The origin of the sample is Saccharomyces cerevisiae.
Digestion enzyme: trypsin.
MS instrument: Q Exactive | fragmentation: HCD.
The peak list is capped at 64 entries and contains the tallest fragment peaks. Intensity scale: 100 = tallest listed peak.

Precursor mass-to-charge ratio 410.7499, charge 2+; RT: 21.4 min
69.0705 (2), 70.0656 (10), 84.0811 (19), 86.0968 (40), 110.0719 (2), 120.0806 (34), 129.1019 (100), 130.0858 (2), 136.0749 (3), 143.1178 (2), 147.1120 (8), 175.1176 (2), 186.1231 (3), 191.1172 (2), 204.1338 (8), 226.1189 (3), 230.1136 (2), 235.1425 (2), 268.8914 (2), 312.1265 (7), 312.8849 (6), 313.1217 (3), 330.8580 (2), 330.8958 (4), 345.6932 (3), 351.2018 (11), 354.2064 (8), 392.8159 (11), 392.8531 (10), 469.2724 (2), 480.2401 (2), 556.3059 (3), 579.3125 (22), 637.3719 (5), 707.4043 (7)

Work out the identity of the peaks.
129.1019  y(1)-H2O
86.0968  imm. L/I
120.0806  imm. F
579.3125  y(5)
84.0811  imm. K-NH3
351.2018  y(3)
354.2064  y(6)++
204.1338  y(2)
147.1120  y(1)
707.4043  y(6)
345.6932  y(6)-NH3++
186.1231  y(2)-H2O
130.0858  y(1)-NH3
480.2401  y(4)

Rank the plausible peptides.
1. IKVEFGK | 99%

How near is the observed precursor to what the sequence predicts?
Calculated m/z: 410.7500; error: -0.2 ppm.